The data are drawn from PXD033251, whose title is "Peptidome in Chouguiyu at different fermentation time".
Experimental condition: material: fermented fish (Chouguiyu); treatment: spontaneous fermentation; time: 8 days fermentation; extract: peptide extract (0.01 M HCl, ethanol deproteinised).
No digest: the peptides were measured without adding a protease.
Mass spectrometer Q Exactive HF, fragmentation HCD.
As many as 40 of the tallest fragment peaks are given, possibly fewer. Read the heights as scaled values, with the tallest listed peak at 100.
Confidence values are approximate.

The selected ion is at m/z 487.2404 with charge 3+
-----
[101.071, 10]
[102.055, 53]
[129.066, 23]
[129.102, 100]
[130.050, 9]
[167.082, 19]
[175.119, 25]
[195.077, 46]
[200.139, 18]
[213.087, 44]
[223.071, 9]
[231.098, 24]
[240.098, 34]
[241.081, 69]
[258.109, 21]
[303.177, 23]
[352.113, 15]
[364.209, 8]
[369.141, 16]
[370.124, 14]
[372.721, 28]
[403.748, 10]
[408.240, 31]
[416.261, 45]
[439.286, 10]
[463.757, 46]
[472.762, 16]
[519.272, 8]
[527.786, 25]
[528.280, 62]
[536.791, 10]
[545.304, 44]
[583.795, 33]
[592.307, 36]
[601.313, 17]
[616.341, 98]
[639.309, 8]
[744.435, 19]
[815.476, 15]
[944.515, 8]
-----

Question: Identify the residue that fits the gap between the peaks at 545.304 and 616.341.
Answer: Observed 71.037, residue mass 71.037, matched to alanine (A).

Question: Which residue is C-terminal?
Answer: R (arginine).

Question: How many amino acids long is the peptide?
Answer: It has 12 residues.

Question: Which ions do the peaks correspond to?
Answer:
175.119 → y1 +R
303.177 → y2 +Q
416.261 → y3 +L
545.304 → y4 +E
616.341 → y5 +A
744.435 → y6 +K
372.721 → y6++
815.476 → y7 +A
408.240 → y7++
944.515 → y8 +E
472.762 → y8++
536.791 → y9++ +Q
601.313 → y10++ +E
528.280 → y4-NH3
364.209 → y6-NH3++
463.757 → y8-H2O++
527.786 → y9-H2O++
592.307 → y10-H2O++
241.081 → b2-H2O
370.124 → b3-H2O
102.055 → a1
231.098 → a2
200.139 → int AK
240.098 → int EQ-H2O
258.109 → int EQ
101.071 → Imm-Q

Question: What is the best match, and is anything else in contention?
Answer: EEEQEAKAELQR
Posterior probability: 99%
Next best: none

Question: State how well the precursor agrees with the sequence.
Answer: Compared with the calculated m/z (487.2390), the error amounts to +3.0 ppm.

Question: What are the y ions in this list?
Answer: y1, y2, y3, y4, y5, y6, y7, y8, y9 and y10.